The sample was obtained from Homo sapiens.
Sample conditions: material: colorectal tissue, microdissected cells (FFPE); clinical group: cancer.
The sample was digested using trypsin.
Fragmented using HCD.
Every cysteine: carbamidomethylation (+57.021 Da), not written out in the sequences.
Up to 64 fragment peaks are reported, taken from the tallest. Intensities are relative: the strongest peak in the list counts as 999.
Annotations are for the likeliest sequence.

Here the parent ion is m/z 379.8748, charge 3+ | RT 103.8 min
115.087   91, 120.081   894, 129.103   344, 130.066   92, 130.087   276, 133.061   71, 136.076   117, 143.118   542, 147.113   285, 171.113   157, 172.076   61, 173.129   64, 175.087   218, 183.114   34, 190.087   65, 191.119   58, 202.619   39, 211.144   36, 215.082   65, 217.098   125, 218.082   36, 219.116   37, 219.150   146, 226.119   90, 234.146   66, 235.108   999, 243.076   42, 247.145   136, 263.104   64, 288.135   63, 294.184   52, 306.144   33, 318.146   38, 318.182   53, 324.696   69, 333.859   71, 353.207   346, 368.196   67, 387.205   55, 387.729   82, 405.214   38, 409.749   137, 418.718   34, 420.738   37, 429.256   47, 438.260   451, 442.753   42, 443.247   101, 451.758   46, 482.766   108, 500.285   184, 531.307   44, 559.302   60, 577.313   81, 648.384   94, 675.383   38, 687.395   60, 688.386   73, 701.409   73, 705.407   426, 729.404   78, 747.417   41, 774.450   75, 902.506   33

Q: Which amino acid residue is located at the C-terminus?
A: K, that is, lysine.

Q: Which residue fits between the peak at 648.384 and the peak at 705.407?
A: Spacing 57.023 -> glycine (G), residue mass 57.021.

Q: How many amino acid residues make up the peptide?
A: Its length is 10 residues.

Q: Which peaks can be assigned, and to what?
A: 147.113 (y1 +K), 294.184 (y2 +F), 648.384 (y5 +PRT), 324.696 (y5++), 705.407 (y6 +G), 353.207 (y6++), 409.749 (y7++ +L), 438.260 (y8++ +G), 263.104 (b2 +DF), 129.103 (y1-H2O), 130.087 (y1-NH3), 687.395 (y6-H2O), 688.386 (y6-NH3), 429.256 (y8-H2O++), 235.108 (a2), 143.118 (internal GL-CO), 171.113 (internal GL), 318.182 (internal FGL), 120.081 (imm. F)

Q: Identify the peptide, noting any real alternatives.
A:
- DFGLGPRTFK: 0.99

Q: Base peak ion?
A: Peak at m/z 235.108, assigned a2: the first 2 residues (DF), charge 1+, minus CO.

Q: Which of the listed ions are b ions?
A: b2.

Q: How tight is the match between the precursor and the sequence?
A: The deviation from the calculated m/z of 379.8732 is +4.1 ppm.